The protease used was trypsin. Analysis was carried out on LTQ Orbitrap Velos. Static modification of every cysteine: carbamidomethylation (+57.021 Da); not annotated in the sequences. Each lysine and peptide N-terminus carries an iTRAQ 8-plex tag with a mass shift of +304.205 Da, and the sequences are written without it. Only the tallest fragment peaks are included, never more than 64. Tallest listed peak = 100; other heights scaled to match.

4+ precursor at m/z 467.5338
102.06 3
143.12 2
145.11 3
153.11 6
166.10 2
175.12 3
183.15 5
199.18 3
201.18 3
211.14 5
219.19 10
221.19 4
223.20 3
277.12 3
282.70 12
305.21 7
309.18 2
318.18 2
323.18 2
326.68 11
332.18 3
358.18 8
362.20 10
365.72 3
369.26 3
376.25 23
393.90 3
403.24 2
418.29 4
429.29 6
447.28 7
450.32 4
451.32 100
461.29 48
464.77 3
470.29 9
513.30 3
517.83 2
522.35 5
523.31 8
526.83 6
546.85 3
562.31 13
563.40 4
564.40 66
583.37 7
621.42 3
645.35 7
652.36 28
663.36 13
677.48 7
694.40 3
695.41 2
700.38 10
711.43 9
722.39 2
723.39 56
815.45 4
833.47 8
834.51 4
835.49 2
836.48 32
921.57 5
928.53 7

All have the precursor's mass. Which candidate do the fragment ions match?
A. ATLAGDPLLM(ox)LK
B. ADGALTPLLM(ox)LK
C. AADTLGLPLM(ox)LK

Best fit: C
b and y ions matched to peaks: 7 for A, 7 for B and 12 for C.

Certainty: high
Identified fragments:
* 451.32 = y1
* 564.40 = y2
* 282.70 = y2^2+
* 711.43 = y3
* 921.57 = y5
* 461.29 = y5^2+
* 517.83 = y6^2+
* 376.25 = b1
* 447.28 = b2
* 562.31 = b3
* 663.36 = b4
* 833.47 = b6
* 429.29 = y5-64^2+
* 645.35 = b4-18
* 815.45 = b6-18
* 928.53 = b7-18
* 183.15 = int(LP-28)
* 211.14 = int(LP)
* 305.21 = cleaved tag